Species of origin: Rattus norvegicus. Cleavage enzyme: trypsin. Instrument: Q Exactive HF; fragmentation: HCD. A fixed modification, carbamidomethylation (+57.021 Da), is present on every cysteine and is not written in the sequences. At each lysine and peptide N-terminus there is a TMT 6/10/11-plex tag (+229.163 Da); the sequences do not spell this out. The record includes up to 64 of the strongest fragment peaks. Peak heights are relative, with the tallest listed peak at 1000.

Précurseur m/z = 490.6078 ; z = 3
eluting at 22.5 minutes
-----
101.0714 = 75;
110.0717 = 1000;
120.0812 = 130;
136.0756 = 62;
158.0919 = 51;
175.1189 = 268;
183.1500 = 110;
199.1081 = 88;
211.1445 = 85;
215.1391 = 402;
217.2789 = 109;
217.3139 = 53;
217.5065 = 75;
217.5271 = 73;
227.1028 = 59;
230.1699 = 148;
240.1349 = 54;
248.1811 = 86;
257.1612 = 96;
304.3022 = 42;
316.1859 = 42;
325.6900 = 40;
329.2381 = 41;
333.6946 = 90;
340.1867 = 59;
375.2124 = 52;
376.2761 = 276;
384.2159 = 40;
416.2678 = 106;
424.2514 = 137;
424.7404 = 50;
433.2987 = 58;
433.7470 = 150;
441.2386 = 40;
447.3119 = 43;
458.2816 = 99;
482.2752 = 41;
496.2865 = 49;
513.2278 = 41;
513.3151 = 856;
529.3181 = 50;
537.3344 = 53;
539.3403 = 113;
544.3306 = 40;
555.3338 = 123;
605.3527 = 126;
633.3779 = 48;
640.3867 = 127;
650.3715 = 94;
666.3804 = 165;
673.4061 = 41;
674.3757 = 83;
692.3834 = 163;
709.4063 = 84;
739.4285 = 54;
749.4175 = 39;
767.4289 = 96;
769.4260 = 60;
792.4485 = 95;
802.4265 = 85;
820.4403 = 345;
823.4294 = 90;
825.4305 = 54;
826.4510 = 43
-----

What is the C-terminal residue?
R = arginine.

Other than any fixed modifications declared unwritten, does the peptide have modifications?
No reportable modification.

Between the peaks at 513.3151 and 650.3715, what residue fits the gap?
The gap equals 137.0564 and corresponds to histidine (H), which has a residue mass of 137.0589.

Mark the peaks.
175.1189 [y1 +R], 513.3151 [y5], 257.1612 [y5(2+)], 650.3715 [y6 +H], 325.6900 [y6(2+)], 329.2381 [b1 +V], 458.2816 [b2 +E], 605.3527 [b3 +F], 692.3834 [b4 +S], 820.4403 [b5 +Q], 158.0919 [y1-17], 496.2865 [y5-17], 674.3757 [b4-18], 802.4265 [b5-18], 792.4485 [a5], 240.1349 [int. PAA], 101.0714 [Imm-Q], 110.0717 [Imm-H], 120.0812 [Imm-F], 230.1699 [whole tag]

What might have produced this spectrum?
VEFSQHPAAVR
P(correct): 99%
Alternative assignments: nothing close

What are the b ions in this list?
b1, b2, b3, b4 and b5.